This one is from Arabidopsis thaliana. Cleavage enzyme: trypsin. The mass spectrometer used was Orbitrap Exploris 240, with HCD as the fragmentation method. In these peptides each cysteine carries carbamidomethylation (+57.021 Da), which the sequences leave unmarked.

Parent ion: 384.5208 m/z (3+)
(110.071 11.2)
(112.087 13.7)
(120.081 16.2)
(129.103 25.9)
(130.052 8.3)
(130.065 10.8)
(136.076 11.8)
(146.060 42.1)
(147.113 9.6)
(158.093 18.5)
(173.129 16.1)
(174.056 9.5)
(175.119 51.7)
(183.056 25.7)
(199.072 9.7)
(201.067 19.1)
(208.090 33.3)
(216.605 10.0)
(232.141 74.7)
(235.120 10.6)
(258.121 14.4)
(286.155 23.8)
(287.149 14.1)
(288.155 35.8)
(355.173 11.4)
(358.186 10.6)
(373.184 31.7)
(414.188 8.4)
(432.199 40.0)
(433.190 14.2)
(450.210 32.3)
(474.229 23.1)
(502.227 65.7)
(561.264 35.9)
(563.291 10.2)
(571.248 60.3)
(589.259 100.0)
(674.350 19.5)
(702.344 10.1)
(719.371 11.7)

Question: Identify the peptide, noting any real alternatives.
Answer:
  RESESLW[Dioxidation]GR (0.90)

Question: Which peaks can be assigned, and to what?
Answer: b(5) at 589.259, y(2) at 232.141, b(4) at 502.227, b(5)-18 at 571.248, y(1) at 175.119, y(3)-18 at 432.199, a(5) at 561.264, y(3) at 450.210, b(3) at 373.184, b(2) at 286.155, a(4) at 474.229, a(6) at 674.350, y(1)-17 at 158.093, immonium R-17 at 112.087, b(3)-18 at 355.173, y(4) at 563.291, b(6) at 702.344

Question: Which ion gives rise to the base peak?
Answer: Ion b(5) is the peak at m/z 589.259: the first 5 residues (RESES), charge 1+.

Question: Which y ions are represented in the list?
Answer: y1, y2, y3 and y4.